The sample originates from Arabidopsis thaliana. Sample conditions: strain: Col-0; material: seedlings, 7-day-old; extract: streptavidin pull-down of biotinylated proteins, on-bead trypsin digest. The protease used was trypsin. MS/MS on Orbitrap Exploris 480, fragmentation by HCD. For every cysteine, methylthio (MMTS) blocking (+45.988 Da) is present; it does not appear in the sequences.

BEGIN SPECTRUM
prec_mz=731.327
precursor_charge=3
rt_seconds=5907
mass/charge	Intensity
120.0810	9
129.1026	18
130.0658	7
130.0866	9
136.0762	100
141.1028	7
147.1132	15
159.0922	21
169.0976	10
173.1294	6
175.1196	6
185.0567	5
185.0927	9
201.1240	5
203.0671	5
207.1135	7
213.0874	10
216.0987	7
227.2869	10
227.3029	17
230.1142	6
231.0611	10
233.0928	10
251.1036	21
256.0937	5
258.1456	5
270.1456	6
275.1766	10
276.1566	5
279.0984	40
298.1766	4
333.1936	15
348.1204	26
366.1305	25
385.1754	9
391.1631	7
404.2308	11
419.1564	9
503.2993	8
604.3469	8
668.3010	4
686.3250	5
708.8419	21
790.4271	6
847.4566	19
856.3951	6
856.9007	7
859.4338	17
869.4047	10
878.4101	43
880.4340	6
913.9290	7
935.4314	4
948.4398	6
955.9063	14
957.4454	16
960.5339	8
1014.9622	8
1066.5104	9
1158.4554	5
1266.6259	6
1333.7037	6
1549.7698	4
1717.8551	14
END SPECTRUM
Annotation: nothing assigned
Peptide call: unidentified
Precursor neutral mass: 2190.959 Da